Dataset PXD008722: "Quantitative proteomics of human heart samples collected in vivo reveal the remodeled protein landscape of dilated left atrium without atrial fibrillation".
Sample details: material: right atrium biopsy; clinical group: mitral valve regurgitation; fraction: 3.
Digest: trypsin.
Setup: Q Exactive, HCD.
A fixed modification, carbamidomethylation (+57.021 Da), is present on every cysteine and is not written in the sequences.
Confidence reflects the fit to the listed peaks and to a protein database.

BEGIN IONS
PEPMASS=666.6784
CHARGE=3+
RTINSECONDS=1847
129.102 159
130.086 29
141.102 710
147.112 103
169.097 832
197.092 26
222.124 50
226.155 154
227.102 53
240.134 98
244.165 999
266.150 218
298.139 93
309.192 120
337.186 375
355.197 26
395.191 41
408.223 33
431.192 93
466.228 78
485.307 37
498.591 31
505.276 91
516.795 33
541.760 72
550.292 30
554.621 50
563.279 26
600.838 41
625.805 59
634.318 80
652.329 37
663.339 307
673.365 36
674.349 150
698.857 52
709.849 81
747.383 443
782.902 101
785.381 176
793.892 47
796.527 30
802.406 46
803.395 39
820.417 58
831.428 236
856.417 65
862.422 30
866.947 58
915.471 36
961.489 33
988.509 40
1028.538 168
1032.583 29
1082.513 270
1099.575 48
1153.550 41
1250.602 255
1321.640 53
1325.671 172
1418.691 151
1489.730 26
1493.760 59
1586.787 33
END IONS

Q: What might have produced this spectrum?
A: PAPAPAPAPEAPKEPAFDPK, very likely

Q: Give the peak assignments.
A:
ion	m/z
y1-H2O	129.10
y1-NH3	130.09
a2	141.10
y1	147.11
b2	169.10
y2-H2O	226.16
internal PE	227.10
internal APA	240.13
y2	244.17
b3	266.15
internal APE	298.14
a4	309.19
b4	337.19
internal PKE	355.20
internal PAPE	395.19
internal PAFD	431.19
internal PAPEA	466.23
b6	505.28
y10^2	550.29
internal PAPAPE	563.28
internal PEAPKE	652.33
y12^2	663.34
b8	673.37
y6	674.35
y13^2	698.86
y14^2	747.38
y15^2	782.90
y7-H2O	785.38
y7	803.40
y16^2	831.43
y17^2	866.95
y18^2	915.47
y9	1028.54
y10	1099.58
y12	1325.67
y14	1493.76

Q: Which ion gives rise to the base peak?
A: m/z 244.165 represents y2, namely the last 2 residues (PK), charge 1+.

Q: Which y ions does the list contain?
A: y1, y2, y6, y7, y9, y10, y12, y13, y14, y15, y16, y17 and y18.

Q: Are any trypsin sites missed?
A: Yes, 1: after K13.